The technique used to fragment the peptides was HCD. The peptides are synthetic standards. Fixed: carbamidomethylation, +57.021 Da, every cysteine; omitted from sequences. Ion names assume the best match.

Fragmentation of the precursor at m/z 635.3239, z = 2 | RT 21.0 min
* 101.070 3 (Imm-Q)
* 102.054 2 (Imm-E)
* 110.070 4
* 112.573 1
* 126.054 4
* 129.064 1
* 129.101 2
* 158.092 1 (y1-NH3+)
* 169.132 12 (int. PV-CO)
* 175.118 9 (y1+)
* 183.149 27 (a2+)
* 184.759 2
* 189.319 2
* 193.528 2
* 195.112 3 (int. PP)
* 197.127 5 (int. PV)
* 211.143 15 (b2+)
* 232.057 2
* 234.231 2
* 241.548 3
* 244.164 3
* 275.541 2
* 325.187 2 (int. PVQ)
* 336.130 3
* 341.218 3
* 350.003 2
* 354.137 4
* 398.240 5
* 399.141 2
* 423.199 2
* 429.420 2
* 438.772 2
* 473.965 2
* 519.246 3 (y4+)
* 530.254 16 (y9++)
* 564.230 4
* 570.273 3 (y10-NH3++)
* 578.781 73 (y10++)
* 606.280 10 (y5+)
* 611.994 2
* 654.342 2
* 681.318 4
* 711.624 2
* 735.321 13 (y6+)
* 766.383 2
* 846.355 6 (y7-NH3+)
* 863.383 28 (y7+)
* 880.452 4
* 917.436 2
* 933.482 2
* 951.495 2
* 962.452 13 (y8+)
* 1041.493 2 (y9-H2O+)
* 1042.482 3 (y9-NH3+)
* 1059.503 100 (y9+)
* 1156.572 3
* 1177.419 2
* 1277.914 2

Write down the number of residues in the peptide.
11 residues in total.

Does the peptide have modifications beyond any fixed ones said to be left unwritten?
No modifications to list.

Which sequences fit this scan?
LPPVQESQSER
Est. probability: 99%